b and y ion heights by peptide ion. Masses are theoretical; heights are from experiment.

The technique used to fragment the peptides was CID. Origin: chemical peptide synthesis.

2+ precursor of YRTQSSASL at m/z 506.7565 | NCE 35
1) 219.134	54 (y2)
2) 290.171	6 (y3)
3) 320.172	12 (b2)
4) 377.203	8 (y4)
5) 397.693	7 (b7++)
6) 421.219	2 (b3)
7) 441.209	96 (b8++)
8) 464.235	16 (y5)
9) 549.278	20 (b4)
10) 592.294	1 (y6)
11) 636.310	17 (b5)
12) 693.341	16 (y7)
13) 723.342	15 (b6)
14) 794.379	100 (b7)
15) 881.411	45 (b8)

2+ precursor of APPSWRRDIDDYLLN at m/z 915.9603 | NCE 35
1) 483.749	8 (b8++)
2) 522.292	1 (y4)
3) 540.291	3 (b9++)
4) 597.804	55 (b10++)
5) 646.833	10 (y10++)
6) 655.318	100 (b11++)
7) 695.362	3 (b6)
8) 736.849	4 (b12++)
9) 783.389	10 (y12++)
10) 793.392	12 (b13++)
11) 831.915	5 (y13++)
12) 849.934	34 (b14++)
13) 851.464	5 (b7)
14) 865.430	3 (y7)
15) 880.442	5 (y14++)
16) 966.490	4 (b8)
17) 1194.601	5 (b10)
18) 1309.628	5 (b11)

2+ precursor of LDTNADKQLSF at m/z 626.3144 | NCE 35
1) 229.118	5 (b2)
2) 253.118	55 (y2)
3) 330.166	5 (b3)
4) 366.202	6 (y3)
5) 444.209	7 (b4)
6) 494.261	8 (y4)
7) 500.259	14 (b9++)
8) 512.259	19 (y9++)
9) 515.246	13 (b5)
10) 543.775	85 (b10++)
11) 630.273	5 (b6)
12) 737.383	22 (y6)
13) 758.368	7 (b7)
14) 808.420	12 (y7)
15) 886.427	21 (b8)
16) 922.463	8 (y8)
17) 999.511	100 (b9)
18) 1023.511	7 (y9)
19) 1086.543	19 (b10)

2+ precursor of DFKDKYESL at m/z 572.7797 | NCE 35
1) 219.134	7 (y2)
2) 263.103	2 (b2)
3) 391.198	2 (b3)
4) 441.732	32 (y7++)
5) 463.716	5 (b7++)
6) 506.225	16 (b4)
7) 507.232	11 (b8++)
8) 511.240	2 (y4)
9) 515.266	100 (y8++)
10) 634.320	4 (b5)
11) 639.335	7 (y5)
12) 754.362	25 (y6)
13) 797.383	3 (b6)
14) 882.457	11 (y7)
15) 926.425	12 (b7)
16) 1013.457	2 (b8)

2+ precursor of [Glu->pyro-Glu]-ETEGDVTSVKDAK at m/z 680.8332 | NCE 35
1) 218.150	25 (y2)
2) 324.190	3 (y6++)
3) 333.177	10 (y3)
4) 342.130	4 (b3)
5) 399.151	5 (b4)
6) 424.248	10 (y8++)
7) 461.272	16 (y4)
8) 481.761	1 (y9++)
9) 510.272	20 (y10++)
10) 514.178	43 (b5)
11) 514.748	8 (b10++)
12) 560.340	8 (y5)
13) 574.793	6 (y11++)
14) 613.246	17 (b6)
15) 647.372	32 (y6)
16) 714.294	16 (b7)
17) 748.420	56 (y7)
18) 847.488	37 (y8)
19) 962.515	4 (y9)
20) 1019.537	6 (y10)
21) 1143.516	100 (b11)
22) 1214.554	9 (b12)

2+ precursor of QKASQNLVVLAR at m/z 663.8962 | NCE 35
1) 246.156	7 (y2)
2) 257.161	4 (b2)
3) 328.198	3 (b3)
4) 329.169	1 (b6++)
5) 359.240	22 (y3)
6) 415.230	4 (b4)
7) 456.785	2 (y8++)
8) 458.309	40 (y4)
9) 484.780	2 (b9++)
10) 500.301	3 (y9++)
11) 535.819	2 (y10++)
12) 541.322	2 (b10++)
13) 543.289	11 (b5)
14) 557.377	31 (y5)
15) 576.840	5 (b11++)
16) 599.867	23 (y11++)
17) 657.331	2 (b6)
18) 670.461	12 (y6)
19) 770.416	6 (b7)
20) 784.504	27 (y7)
21) 869.484	11 (b8)
22) 912.562	18 (y8)
23) 968.552	13 (b9)
24) 999.595	42 (y9)
25) 1070.632	100 (y10)
26) 1081.636	7 (b10)
27) 1152.674	8 (b11)
28) 1198.727	61 (y11)

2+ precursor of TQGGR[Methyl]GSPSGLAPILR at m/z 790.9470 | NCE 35
1) 230.114	2 (b2)
2) 287.135	2 (b3)
3) 288.203	3 (y2)
4) 344.156	2 (b4)
5) 401.287	1 (y3)
6) 413.761	2 (y8++)
7) 421.709	1 (b9++)
8) 450.220	3 (b10++)
9) 462.287	4 (y9++)
10) 498.340	33 (y4)
11) 506.762	5 (b11++)
12) 514.273	14 (b5)
13) 534.314	6 (y11++)
14) 542.281	8 (b12++)
15) 569.377	18 (y5)
16) 571.295	5 (b6)
17) 590.807	10 (b13++)
18) 619.372	7 (y12++)
19) 647.349	5 (b14++)
20) 647.883	5 (y13++)
21) 658.327	15 (b7)
22) 676.394	15 (y14++)
23) 682.461	9 (y6)
24) 703.891	7 (b15++)
25) 739.482	11 (y7)
26) 740.423	17 (y15++)
27) 755.379	9 (b8)
28) 826.515	5 (y8)
29) 842.411	3 (b9)
30) 899.433	4 (b10)
31) 923.567	77 (y9)
32) 1010.599	23 (y10)
33) 1012.517	18 (b11)
34) 1067.621	100 (y11)
35) 1083.554	91 (b12)
36) 1180.607	2 (b13)
37) 1237.738	2 (y12)
38) 1293.691	17 (b14)
39) 1294.759	4 (y13)
40) 1406.775	38 (b15)

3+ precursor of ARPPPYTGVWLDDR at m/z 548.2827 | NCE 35
1) 175.119	2 (y1)
2) 211.629	2 (b4++)
3) 228.146	3 (b2)
4) 290.146	6 (y2)
5) 341.687	2 (b6++)
6) 352.672	21 (y5++)
7) 392.211	10 (b7++)
8) 402.206	5 (y6++)
9) 405.173	24 (y3)
10) 420.722	7 (b8++)
11) 422.251	1 (b4)
12) 430.717	4 (y7++)
13) 470.256	100 (b9++)
14) 481.241	8 (y8++)
15) 518.257	27 (y4)
16) 519.304	5 (b5)
17) 563.296	45 (b10++)
18) 611.299	6 (y10++)
19) 619.838	49 (b11++)
20) 677.351	7 (b12++)
21) 682.367	6 (b6)
22) 704.336	57 (y5)
23) 708.351	6 (y12++)
24) 734.865	3 (b13++)
25) 783.415	5 (b7)
26) 803.405	3 (y6)
27) 840.436	7 (b8)
28) 860.426	6 (y7)
29) 939.505	11 (b9)
30) 961.474	2 (y8)

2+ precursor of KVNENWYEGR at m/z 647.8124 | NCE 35
1) 228.171	3 (b2)
2) 232.140	26 (y2)
3) 342.214	2 (b3)
4) 361.183	9 (y3)
5) 471.256	8 (b4)
6) 524.246	31 (y4)
7) 534.231	2 (y8++)
8) 583.765	2 (y9++)
9) 585.299	2 (b5)
10) 710.326	29 (y5)
11) 771.378	6 (b6)
12) 824.369	52 (y6)
13) 934.442	5 (b7)
14) 953.411	21 (y7)
15) 1063.484	27 (b8)
16) 1067.454	100 (y8)
17) 1120.506	3 (b9)
18) 1166.522	54 (y9)